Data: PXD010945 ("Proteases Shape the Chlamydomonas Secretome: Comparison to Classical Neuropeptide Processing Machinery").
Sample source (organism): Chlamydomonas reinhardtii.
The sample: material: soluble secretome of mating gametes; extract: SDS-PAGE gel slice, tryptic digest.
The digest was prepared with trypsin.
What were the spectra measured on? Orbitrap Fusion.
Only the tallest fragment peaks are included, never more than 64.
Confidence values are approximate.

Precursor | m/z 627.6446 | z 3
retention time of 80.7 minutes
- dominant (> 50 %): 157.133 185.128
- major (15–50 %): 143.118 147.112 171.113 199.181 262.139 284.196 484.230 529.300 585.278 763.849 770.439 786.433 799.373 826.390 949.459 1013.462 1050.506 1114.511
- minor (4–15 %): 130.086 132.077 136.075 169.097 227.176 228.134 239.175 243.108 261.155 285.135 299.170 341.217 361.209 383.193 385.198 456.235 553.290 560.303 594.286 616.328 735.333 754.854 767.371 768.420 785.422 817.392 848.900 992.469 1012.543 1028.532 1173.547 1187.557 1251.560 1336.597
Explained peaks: 147.112 (y1 +K), 262.139 (y2 +D), 361.209 (y3 +V), 529.300 (y5 +PA), 616.328 (y6 +S), 1013.462 (y9 +SYM(+15.99)), 1114.511 (y10 +T), 1251.560 (y11 +H), 735.333 (y13(2+) +AF), 763.849 (y14(2+) +G), 799.373 (y15(2+) +A), 848.900 (y16(2+) +V), 185.128 (b2 +LA), 284.196 (b3 +V), 130.086 (y1-NH3), 949.459 (y9-CH4SO), 1050.506 (y10-CH4SO), 754.854 (y14-H2O(2+)), 767.371 (y15-CH4SO(2+)), 157.133 (a2), 143.118 (internal AV-CO), 169.097 (internal PA), 171.113 (internal AV), 228.134 (internal VAG), 285.135 (internal FH), 299.170 (internal AVAG), 383.193 (internal PAVD), 136.075 (imm(Y))
Peptide: LAVAGAFHTSYM(+15.99)SPAVDK
Probability: 0.99
Other candidates: none
Precursor error: -1.0 ppm | Share of listed intensity explained: 71% | Observed mass: 1879.912 Da